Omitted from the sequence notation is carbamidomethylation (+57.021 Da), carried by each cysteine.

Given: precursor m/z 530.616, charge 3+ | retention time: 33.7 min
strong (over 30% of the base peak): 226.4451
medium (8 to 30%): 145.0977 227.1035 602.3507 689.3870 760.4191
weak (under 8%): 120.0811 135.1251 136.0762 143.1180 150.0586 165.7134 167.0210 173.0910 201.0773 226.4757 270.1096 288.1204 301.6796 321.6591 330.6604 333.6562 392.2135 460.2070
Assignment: TADTAVTGLASPLSTGK [good, 90%]
PTMs: none
Chemical formula: C67H116N18O26
Calculated monoisotopic mass: 1588.8308 Da
Bond coverage: 7 of 16
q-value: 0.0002
Source protein: Collagen alpha-1(XV) chain (COL15A1, P39059)
Position in protein: 1344-1360
Protein's organism: Homo sapiens
Measured neutral mass: 1588.826 Da
Stretches of unproven order: T1-A2, T4-A5, V6-L9, P12-L13, S14-K17
Fragment annotation: 145.10: a2 | 173.09: b2 | 270.11: b3-H2O | 288.12: b3 | 301.68: y6^2+ | 392.21: y4 | 460.21: b5 | 602.35: y6 | 689.39: y7 | 760.42: y8

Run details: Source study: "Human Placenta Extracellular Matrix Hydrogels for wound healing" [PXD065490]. Sample from Homo sapiens. Sample conditions: material: decellularized placental extracellular matrix. Protease for the digest: trypsin. Instrument for these spectra: Orbitrap Exploris 480.